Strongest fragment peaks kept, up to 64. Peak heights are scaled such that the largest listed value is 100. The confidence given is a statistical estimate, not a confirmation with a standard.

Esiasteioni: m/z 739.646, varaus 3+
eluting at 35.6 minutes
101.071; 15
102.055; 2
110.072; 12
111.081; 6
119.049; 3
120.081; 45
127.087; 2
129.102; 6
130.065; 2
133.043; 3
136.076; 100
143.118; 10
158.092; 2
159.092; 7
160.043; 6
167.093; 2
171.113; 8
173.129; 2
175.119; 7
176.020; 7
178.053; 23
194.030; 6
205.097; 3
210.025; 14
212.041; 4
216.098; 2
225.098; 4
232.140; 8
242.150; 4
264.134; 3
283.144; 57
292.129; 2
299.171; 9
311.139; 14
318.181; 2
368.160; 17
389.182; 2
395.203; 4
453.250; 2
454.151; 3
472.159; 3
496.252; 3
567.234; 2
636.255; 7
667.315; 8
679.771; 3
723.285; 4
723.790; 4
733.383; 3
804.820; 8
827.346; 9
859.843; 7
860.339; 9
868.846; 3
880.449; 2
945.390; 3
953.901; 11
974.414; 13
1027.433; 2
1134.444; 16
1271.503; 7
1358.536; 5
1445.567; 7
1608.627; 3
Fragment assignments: Imm-Q at 101.071 | Imm-H at 110.072 | Imm-F at 120.081 | Imm-C(cam) at 133.043 | Imm-Y at 136.076 | int GL-CO at 143.118 | y1-NH3 at 158.092 | int GL at 171.113 | y1 at 175.119 | int FG at 205.097 | int NT at 216.098 | int SH at 225.098 | y2 at 232.140 | int LQ at 242.150 | int QY-CO at 264.134 | a2 at 283.144 | int QY at 292.129 | int GLQ at 299.171 | b2 at 311.139 | int FGL at 318.181 | b3 at 368.160 | y3 at 395.203 | int SSHC(cam) at 472.159 | y4 at 496.252 | y10^2 at 636.255 | y6 at 667.315 | y11^2 at 679.771 | y12^2 at 723.285 | y12^2 isotope at 723.790 | y13^2 at 804.820 | y7 at 827.346 | y14-H2O^2 at 859.843 | y14-NH3^2 at 860.339 | y14^2 at 868.846 | y16-NH3^2 at 945.390 | y16^2 at 953.901 | y8 at 974.414 | y17^2 at 1027.433 | y9 at 1134.444 | y10 at 1271.503 | y11 at 1358.536 | y12 at 1445.567 | y13 at 1608.627
Suggested sequence: YFGLQYSSHC(cam)FC(cam)GNTYGR (99%)
Formula: C98H133N27O29S2
Theoretical neutral mass: 2215.9204 Da
Matched intensity: 81%
Bonds covered: 16 of 17
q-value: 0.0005

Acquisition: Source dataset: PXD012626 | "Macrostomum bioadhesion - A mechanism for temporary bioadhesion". Source species: Macrostomum lignano. Proteins were subjected to digestion with trypsin. Note that the data were acquired on Q Exactive with HCD fragmentation.